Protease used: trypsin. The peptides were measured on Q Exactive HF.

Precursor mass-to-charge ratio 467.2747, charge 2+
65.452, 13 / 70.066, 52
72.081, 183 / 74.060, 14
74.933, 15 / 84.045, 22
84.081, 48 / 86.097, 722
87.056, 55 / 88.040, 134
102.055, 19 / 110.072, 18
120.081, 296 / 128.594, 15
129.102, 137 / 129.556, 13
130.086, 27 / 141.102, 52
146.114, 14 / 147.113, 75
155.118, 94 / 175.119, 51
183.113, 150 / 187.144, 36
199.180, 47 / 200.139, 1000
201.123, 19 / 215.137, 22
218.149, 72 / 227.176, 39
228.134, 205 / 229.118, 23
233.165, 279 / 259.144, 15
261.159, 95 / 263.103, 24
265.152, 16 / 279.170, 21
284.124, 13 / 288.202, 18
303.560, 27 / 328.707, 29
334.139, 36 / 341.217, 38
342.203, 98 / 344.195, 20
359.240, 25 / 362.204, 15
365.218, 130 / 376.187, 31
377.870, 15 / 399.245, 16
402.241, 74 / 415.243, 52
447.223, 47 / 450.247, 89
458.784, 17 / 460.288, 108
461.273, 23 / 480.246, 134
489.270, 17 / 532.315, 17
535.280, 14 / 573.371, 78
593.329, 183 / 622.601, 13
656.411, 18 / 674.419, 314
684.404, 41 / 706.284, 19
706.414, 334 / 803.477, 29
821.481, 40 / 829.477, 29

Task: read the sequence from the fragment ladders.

Precursor m/z 467.2747 at 2+ works out to 932.535 Da neutral mass.

y ladder (C-terminus first), start = water + proton (19.018):
y1 147.113: +128.095 = K
y2 218.149: +71.036 = A
y3 365.218: +147.069 = F
y4 480.246: +115.028 = D
y5 593.329: +113.083 = L/I
y6 706.414: +113.085 = L/I
Gap between the last y ion and the whole peptide (MH+): 227.13 = a gap that could be A + R, or L/I + N, or Q + V

b series, read from the N-terminus, beginning at a proton (1.007):
b2 228.134: +227.127 = a gap that could be A + R, or L/I + N, or Q + V
b3 341.217: +113.083 = L/I

Putting the steps together: <gap 227.127>LLDFAK. This is not a full sequence. I and L are not distinguished.

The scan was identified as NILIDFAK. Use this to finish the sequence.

The gap of 227.127 is NI, calculated 227.127.
The whole peptide comes to 932.533 Da, against 932.535 measured.

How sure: near certain
Peak labels:
  147.113 y1
  218.149 y2
  365.218 y3
  480.246 y4
  593.329 y5
  706.414 y6
  228.134 b2
  341.217 b3
  129.102 y1-H2O
  130.086 y1-NH3
  201.123 y2-NH3
  87.056 a1
  200.139 a2
  199.180 IL-CO internal
  227.176 IL internal
  229.118 ID internal
  263.103 DF internal
  334.139 DFA internal
  342.203 LID internal
  376.187 IDF internal
  447.223 IDFA internal
  489.270 LIDF internal
  84.081 Imm-K-NH3
  86.097 Imm-L/I
  88.040 Imm-D
  120.081 Imm-F